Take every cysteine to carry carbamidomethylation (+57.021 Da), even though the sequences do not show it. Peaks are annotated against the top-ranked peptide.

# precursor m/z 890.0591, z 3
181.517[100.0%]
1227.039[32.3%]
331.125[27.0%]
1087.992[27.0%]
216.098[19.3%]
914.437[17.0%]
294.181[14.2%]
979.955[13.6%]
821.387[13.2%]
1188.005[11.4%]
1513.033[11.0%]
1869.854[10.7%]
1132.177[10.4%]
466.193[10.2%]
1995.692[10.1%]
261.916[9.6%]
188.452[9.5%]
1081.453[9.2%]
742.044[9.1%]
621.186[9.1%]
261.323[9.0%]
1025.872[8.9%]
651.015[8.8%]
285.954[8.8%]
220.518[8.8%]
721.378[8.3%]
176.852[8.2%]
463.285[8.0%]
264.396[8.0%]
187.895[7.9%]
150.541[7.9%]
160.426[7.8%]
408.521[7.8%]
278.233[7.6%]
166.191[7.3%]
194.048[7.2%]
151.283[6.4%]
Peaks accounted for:
  294.181 y(2)
  821.387 y(14)^2
  914.437 y(16)^2
  979.955 y(17)^2
  1087.992 y(19)^2
  1227.039 y(21)^2
  216.098 b(2)
  331.125 b(3)
  1188.005 b(21)^2
Assignment: SQDYSEMSVAYRPSHADATYDFK [90%]
PTMs: none; Molecular formula: C116H166N30O41S; Precursor mass error: +0.3 ppm; Bonds covered: 7 of 22; Measured neutral mass: 2667.155 Da; Residues the ladder does not order: S1-Q2, S5-E6, S8-V9, A10-D21, F22-K23

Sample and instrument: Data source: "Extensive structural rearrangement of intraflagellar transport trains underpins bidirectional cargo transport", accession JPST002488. The sample is from Chlamydomonas reinhardtii. Experimental condition: strain: CC-4422 (dhc1b-3, mt+); genotype: dhc1b-3 temperature-sensitive dynein-2 heavy chain mutant; material: cilia; treatment: 34 °C for 10 hours, in situ DSSO cross-linking; medium: Tris-acetate-phosphate (TAP); extract: DSSO cross-linked peptides, size exclusion chromatography fraction; fraction: SEC C4. Protease for the digest: trypsin. These spectra were measured on Orbitrap Eclipse.